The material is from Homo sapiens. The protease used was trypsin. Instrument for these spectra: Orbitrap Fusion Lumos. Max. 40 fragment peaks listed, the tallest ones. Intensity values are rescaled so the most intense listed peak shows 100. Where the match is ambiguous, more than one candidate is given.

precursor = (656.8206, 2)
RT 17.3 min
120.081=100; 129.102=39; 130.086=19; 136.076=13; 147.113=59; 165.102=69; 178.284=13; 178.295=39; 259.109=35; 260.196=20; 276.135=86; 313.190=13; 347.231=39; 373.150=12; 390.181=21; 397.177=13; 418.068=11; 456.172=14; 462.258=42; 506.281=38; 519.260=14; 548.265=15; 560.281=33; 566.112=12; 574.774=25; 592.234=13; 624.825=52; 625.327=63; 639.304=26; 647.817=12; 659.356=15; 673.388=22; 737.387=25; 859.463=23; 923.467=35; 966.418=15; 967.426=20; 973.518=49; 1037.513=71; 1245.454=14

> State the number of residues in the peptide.
10 amino acid residues.

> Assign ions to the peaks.
147.113 is y1 +K; 260.196 is y2 +L; 347.231 is y3 +S; 462.258 is y4 +N[Deamidated]; 737.387 is y6 +M[Oxidation]K; 923.467 is y7 +W; 1037.513 is y8 +N; 519.260 is y8(2+); 276.135 is b2 +FQ; 390.181 is b3 +N; 966.418 is b7; 129.102 is y1-H2O; 130.086 is y1-NH3; 673.388 is y6-CH4SO; 973.518 is y8-CH4SO; 259.109 is b2-NH3; 373.150 is b3-NH3; 624.825 is precursor-CH4SO(2+); 647.817 is precursor-H2O(2+); 120.081 is immonium F; 625.327 is precursor-CH4SO(2+) isotope

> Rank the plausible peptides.
FQNWM[Oxidation]KN[Deamidated]SLK - secure, 99%

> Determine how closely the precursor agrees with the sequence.
The expected m/z is 656.8214, making the error -1.2 ppm.

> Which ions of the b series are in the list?
b2, b3 and b7.

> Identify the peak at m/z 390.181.
m/z 390.181 is identified as b3, representing the first 3 residues (FQN), charge 1+.

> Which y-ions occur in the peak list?
y1, y2, y3, y4, y6, y7 and y8.